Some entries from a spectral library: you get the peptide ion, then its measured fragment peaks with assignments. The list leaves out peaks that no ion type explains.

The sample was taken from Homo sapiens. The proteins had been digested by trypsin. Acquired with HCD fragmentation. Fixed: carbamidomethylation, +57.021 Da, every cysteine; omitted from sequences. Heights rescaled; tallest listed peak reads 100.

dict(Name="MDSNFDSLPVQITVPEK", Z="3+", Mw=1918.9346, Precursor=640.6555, moz=np.array([120.0814, 129.1029, 130.0867, 147.1134, 169.1342, 173.1292, 197.1293, 199.1085, 201.1242, 202.0834, 203.0670, 214.1557, 219.0808, 227.1035, 228.1351, 242.1514, 247.0757, 258.1460, 262.1194, 263.1020, 276.1563, 317.1108, 325.1882, 332.1251, 334.1072, 343.1990, 349.1534, 350.1362, 355.1993, 373.2097, 377.1468, 398.7334, 430.1394, 438.2735, 442.2683, 448.1518, 464.1790, 472.2783, 497.2861, 505.7999, 539.3235, 573.3270, 578.1938, 595.2200, 638.3893, 686.4108, 693.2226, 710.2483, 779.2677, 780.2571, 796.4636, 797.2817, 797.4454, 814.4696, 892.3542, 893.3453, 910.3638, 913.5386, 1010.5919]), height=np.array([8, 7, 4, 12, 32, 4, 23, 5, 3, 5, 3, 6, 3, 11, 4, 4, 8, 4, 3, 2, 5, 3, 41, 3, 3, 4, 2, 2, 6, 100, 2, 9, 2, 7, 3, 5, 9, 15, 5, 26, 6, 25, 3, 6, 6, 29, 2, 5, 9, 8, 4, 9, 15, 36, 8, 8, 13, 11, 30]), ann=["immonium F", "y1-H2O", "y1-NH3", "y1", "PV-CO internal", "SL-CO internal", "PV internal", "PE-CO internal", "SL internal", "SN internal", "DS internal", "QI-CO internal", "a2", "PE internal", "VQ internal", "QI internal", "b2", "y2-H2O", "NF internal", "FD internal", "y2", "DSN internal", "PVQ internal", "FDS-H2O internal", "b3", "QIT internal", "SNF internal", "FDS internal", "y3-H2O", "y3", "NFD internal", "y7-H2O²⁺", "b4-H2O", "LPVQ internal", "VQIT internal", "b4", "DSNF internal", "y4", "y9-NH3²⁺", "y9²⁺", "PVQIT internal", "y5", "b5-NH3", "b5", "PVQITV internal", "y6", "b6-NH3", "b6", "b7-H2O", "b7-NH3", "y7-H2O", "b7", "y7-NH3", "y7", "b8-H2O", "b8-NH3", "b8", "y8", "y9"])
Confidence: 99%